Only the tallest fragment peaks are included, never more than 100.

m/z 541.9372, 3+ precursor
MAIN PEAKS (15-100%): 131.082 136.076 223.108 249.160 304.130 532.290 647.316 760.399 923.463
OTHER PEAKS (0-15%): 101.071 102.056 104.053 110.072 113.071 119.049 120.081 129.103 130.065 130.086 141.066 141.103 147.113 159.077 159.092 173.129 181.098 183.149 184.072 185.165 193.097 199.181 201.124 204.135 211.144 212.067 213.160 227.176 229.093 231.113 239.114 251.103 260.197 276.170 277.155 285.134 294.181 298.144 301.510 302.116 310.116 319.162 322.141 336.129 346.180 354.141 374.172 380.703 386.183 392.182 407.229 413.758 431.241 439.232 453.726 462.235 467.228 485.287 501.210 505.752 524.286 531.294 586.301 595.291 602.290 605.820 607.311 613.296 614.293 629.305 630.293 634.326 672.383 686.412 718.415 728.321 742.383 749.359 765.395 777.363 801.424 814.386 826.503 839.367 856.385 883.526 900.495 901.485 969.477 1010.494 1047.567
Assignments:
102.056 → immonium E
110.072 → immonium H
120.081 → immonium F
129.103 → y1-H2O
130.086 → y1-NH3
136.076 → immonium Y
147.113 → y1
212.067 → b2-NH3
229.093 → b2
276.170 → y2-H2O
277.155 → y2-NH3
294.181 → y2
467.228 → internal GYFV
524.286 → y8 2+
605.820 → y9 2+
630.293 → b11 2+
634.326 → y10 2+
672.383 → y5
801.424 → y6
900.495 → y7
1047.567 → y8
Suggested sequence: NNGAGYFVEH[Carbamidomethyl]LAFK, probability 70%
Precursor neutral mass: 1622.790 Da

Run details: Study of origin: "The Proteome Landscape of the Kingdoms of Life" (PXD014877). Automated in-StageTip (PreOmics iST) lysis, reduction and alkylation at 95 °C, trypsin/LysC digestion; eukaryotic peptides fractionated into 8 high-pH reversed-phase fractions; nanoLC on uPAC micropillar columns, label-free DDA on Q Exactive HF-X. The sample: organism: Gallus gallus; fraction: high-pH fraction 7. The digestion used trypsin. Fragmentation used: HCD.